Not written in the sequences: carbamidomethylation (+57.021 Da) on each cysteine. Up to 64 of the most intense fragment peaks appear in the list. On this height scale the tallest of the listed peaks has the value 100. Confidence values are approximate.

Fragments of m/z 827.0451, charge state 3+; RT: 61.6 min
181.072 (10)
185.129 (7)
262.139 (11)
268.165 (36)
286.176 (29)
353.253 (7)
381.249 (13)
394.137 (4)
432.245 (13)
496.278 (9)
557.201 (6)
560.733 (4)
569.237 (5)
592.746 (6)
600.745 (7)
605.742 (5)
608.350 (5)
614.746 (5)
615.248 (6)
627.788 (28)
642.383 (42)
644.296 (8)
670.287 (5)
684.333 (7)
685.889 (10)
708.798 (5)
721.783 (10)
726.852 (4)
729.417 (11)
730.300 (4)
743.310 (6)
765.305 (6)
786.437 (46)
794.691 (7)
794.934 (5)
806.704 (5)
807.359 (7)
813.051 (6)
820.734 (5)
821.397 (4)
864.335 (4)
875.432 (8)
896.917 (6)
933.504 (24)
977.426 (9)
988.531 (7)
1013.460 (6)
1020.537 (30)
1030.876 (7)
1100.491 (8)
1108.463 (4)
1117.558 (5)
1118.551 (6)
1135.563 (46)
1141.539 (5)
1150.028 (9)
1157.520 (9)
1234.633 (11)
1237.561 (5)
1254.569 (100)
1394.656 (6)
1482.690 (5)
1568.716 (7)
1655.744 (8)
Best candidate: (+43.01)-HTEYLHSSSCVDSFGSPLGLDK
Estimated confidence: confident, 99%
Close rivals: none
Modifications: carbamylation on the N-terminus; Calculated mass: 2478.1122 Da; Mass error: +0.5 ppm; Intensity explained: 46%; Bonds covered: 13 of 21; From protein: Zinc finger protein 644 (ZNF644, Q9H582); Location: 604-625; Protein's organism: Homo sapiens; Stretches of unproven order: T2-L5, H6-S7, P17-L18, G19-L20, D21-K22
Annotation: 181.07 b1 | 262.14 y2 | 268.17 PLG internal | 381.25 PLGL internal | 432.25 y4 | 496.28 PLGLD internal | 642.38 y6 | 729.42 y7 | 730.30 b12(2+) | 786.44 y8 | 896.92 y17(2+) | 933.50 y9 | 1020.54 y10 | 1100.49 b20-H2O(2+) | 1117.56 y11-H2O | 1135.56 y11 | 1150.03 y21(2+) | 1234.63 y12 | 1394.66 y13 | 1568.72 y15

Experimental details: The sample analysed here came from Homo sapiens. Recorded for this sample: strain: U2OS; treatment: hydroxyurea; time: 24 h; extract: His10-SUMO-2 conjugate purification (denaturing). Proteolytic enzyme: trypsin. Fragmentation by HCD.